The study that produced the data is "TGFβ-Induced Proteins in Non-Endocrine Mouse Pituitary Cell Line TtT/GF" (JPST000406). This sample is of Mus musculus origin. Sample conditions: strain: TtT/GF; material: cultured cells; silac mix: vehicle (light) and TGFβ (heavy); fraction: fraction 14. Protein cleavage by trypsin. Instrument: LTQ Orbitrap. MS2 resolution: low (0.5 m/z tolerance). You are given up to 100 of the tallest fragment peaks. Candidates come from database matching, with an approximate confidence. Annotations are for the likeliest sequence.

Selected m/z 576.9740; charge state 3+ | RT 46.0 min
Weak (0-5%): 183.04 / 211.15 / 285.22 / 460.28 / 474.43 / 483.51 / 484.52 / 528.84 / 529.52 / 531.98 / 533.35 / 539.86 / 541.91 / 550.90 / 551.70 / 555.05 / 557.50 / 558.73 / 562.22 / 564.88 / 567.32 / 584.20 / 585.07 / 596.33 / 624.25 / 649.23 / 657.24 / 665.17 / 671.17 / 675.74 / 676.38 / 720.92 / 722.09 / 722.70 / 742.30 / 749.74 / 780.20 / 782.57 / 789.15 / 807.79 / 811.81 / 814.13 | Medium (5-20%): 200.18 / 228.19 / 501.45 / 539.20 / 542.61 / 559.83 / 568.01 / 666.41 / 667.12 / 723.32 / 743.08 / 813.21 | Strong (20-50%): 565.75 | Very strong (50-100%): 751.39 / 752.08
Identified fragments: {"528.84": "y10++", "666.41": "y12++", "723.32": "y13++", "751.39": "y14++", "501.45": "y14+++", "539.20": "y15+++", "228.19": "b2", "285.22": "b3", "531.98": "b9++", "567.32": "b10++", "200.18": "a2"}
Ranked matches:
* NLGLFQHHDAITGTAK[Label:13C(6)] - 0.99
Elemental formula: C70[13C]6H119N23O23
Precursor error: -2.8 ppm
Explained intensity: 45%
Protein match: Alpha-mannosidase 2 (Man2a1, P27046)
Location: 561-576
Species: Mus musculus
Stretches of unproven order: F5-Q6, H7-D9, I11-K16